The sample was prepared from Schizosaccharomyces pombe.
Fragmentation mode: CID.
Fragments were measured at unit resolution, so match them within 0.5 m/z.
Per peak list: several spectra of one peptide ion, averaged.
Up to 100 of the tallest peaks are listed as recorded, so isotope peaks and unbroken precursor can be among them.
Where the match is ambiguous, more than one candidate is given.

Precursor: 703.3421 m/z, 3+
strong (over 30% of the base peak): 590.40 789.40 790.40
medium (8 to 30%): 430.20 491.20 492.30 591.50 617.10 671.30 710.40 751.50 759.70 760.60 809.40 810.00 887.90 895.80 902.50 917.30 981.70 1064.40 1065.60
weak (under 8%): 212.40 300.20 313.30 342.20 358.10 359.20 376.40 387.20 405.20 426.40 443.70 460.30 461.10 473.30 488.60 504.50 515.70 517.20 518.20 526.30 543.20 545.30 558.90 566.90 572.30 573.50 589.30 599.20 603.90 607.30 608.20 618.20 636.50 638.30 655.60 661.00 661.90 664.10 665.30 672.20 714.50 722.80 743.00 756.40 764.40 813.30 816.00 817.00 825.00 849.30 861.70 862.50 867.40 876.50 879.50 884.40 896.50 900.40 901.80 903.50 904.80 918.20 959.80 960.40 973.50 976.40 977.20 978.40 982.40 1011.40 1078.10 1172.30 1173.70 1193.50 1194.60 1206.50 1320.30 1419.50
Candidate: IWC[+57.0215]FGPDTTGANVVVDQTK (near certain)
Calculated mass: 2107.0044 Da; Intensity explained: 33%; Bonds covered: 10 of 18; Protein: Elongation factor 2 (eft201, O14460); Position in protein: 633-651
Fragment assignments:
| m/z | ion |
|---|---|
| 300.20 | b(2) |
| 460.30 | b(3) |
| 491.20 | y(4) |
| 492.30 | y(4) 13C |
| 572.30 | y(5)-H2O |
| 590.40 | y(5) |
| 591.50 | y(5) 13C |
| 607.30 | b(4) |
| 617.10 | y(12)++ |
| 671.30 | y(6)-H2O |
| 710.40 | b(13)++ |
| 751.50 | y(15)++ |
| 759.70 | b(14)++ |
| 809.40 | b(15)++ |
| 825.00 | y(16)++ |
| 876.50 | b(7) |
| 902.50 | y(8) |
| 903.50 | y(8) 13C |
| 973.50 | y(9) |
| 981.70 | b(18)++ |
| 1206.50 | b(11) |
| 1419.50 | b(13) |